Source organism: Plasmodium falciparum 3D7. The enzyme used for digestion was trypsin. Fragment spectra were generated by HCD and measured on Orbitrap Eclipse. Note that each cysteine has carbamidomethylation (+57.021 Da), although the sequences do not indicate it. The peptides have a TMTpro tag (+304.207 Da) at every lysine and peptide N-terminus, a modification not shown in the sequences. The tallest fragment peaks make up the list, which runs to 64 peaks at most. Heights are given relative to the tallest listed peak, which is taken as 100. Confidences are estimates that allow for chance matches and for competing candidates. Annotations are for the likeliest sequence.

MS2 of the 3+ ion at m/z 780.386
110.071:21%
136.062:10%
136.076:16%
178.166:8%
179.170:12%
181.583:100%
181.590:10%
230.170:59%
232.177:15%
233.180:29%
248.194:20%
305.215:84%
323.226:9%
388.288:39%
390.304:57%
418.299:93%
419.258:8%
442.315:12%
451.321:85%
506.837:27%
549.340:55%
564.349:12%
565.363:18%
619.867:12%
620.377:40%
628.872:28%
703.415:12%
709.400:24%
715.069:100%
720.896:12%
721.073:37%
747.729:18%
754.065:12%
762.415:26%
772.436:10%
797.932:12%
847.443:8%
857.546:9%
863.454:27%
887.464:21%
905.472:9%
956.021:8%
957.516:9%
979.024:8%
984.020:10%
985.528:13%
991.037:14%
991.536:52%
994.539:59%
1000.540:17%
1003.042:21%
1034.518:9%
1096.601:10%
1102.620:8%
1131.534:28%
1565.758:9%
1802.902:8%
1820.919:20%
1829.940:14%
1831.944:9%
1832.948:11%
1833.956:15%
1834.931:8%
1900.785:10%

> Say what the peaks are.
451.32 = y1 +K, 442.32 = y2++ +K, 506.84 = y3++ +E, 564.35 = y4++ +D, 628.87 = y5++ +E, 418.30 = b1 +I, 549.34 = b2 +M, 620.38 = b3 +A, 619.87 = y5-H2O++, 720.90 = y7-H3PO4++, 703.42 = b4-H3PO4, 390.30 = a1, 747.73 = prec-H3PO4+++, 305.22 = intact tag

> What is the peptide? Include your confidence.
IMAT(ph)S(ph)DEDEKK
Confidence in the match: very high

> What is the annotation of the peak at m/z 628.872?
The annotation at m/z 628.872 is y5++, which stands for the last 5 residues (EDEKK), charge 2+.

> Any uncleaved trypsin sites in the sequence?
The peptide has 1, after K10.

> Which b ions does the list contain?
b1, b2 and b3.

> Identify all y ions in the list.
y1, y2, y3, y4 and y5.